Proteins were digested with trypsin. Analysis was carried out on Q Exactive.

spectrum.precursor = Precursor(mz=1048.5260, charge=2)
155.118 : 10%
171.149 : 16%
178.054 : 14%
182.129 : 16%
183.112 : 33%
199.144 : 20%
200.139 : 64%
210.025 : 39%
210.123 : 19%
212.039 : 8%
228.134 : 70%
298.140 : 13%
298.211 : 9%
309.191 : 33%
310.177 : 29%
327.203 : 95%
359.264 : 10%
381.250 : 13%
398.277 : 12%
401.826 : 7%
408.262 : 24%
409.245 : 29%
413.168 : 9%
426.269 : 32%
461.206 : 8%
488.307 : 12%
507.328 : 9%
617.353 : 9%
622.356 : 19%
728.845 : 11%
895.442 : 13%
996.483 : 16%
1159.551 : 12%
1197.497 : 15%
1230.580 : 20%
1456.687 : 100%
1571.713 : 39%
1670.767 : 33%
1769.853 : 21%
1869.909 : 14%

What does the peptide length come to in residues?
A total of 18 residues.

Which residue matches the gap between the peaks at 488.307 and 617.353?
gap=129.046; residue=glutamate (E); residue mass=129.043

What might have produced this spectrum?
QVVVVDPEAYTYDEEVIK (prob. 99%)

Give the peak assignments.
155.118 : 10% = unassigned
171.149 : 16% = internal VV-CO
178.054 : 14% = unassigned
182.129 : 16% = unassigned
183.112 : 33% = unassigned
199.144 : 20% = internal VV
200.139 : 64% = a2
210.025 : 39% = unassigned
210.123 : 19% = b2-H2O
212.039 : 8% = unassigned
228.134 : 70% = b2
298.140 : 13% = internal PEA
298.211 : 9% = internal VVV
309.191 : 33% = b3-H2O
310.177 : 29% = b3-NH3
327.203 : 95% = b3
359.264 : 10% = y3
381.250 : 13% = unassigned
398.277 : 12% = a4
401.826 : 7% = unassigned
408.262 : 24% = b4-H2O
409.245 : 29% = b4-NH3
413.168 : 9% = internal DPEA
426.269 : 32% = b4
461.206 : 8% = internal PEAY
488.307 : 12% = y4
507.328 : 9% = b5-H2O
617.353 : 9% = y5
622.356 : 19% = b6-H2O
728.845 : 11% = y12^2
895.442 : 13% = y7
996.483 : 16% = y8
1159.551 : 12% = y9
1197.497 : 15% = unassigned
1230.580 : 20% = y10
1456.687 : 100% = y12
1571.713 : 39% = y13
1670.767 : 33% = y14
1769.853 : 21% = y15
1869.909 : 14% = unassigned

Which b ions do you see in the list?
b2, b3 and b4.